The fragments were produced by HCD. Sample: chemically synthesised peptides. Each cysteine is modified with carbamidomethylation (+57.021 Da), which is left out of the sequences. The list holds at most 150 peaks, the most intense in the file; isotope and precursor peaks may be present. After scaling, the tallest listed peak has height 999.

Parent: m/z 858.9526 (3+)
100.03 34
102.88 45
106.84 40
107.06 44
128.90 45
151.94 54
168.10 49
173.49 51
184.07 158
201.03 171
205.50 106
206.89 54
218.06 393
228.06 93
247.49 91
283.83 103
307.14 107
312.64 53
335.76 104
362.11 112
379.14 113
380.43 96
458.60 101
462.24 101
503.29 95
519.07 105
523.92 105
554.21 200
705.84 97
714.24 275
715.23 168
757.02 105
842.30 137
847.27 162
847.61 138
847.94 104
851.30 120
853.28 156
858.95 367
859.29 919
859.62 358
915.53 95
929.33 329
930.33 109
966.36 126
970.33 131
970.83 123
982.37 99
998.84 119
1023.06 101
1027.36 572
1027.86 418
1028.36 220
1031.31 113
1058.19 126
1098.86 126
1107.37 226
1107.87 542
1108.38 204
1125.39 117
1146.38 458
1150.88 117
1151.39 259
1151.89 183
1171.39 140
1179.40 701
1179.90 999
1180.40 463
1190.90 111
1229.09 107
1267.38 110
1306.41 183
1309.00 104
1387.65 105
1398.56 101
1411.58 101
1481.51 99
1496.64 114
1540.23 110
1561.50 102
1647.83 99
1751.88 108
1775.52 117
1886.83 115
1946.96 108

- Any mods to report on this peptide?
  No modification to report.

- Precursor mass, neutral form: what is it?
  2573.836 Da, i.e. (m/z − 1.00728) × 3.

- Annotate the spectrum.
  307.14 → y2 +CK
554.21 → y4 +SC
714.24 → y5 +C
842.30 → y6 +Q
929.33 → y7 +S
1146.38 → y9 +GC
1306.41 → y10 +C
970.33 → y17²⁺
998.84 → y18²⁺ +G
1027.36 → y19²⁺ +G
1107.37 → y20²⁺ +C
1150.88 → y21²⁺ +S
1179.40 → y22²⁺ +G
218.06 → b2 +GC
362.11 → b4 +GS
851.30 → b9
1125.39 → b12 +GGC
1098.86 → y20-NH3²⁺
853.28 → precursor-NH3³⁺
858.95 → precursor³⁺
715.23 → y5+i
859.29 → precursor³⁺+i
859.62 → precursor³⁺+2i
930.33 → y7+i
970.83 → y17²⁺+i
1027.86 → y19²⁺+i
1028.36 → y19²⁺+2i
1107.87 → y20²⁺+i
1108.38 → y20²⁺+2i
1151.39 → y21²⁺+i
1151.89 → y21²⁺+2i
1179.90 → y22²⁺+i
1180.40 → y22²⁺+2i

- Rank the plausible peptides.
  #1 GCGSCGGSKGGCGSCGCSQCSCCK (0.99)

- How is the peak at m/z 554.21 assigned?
  The ion y4 accounts for m/z 554.21: the last 4 residues (SCCK), charge 1+.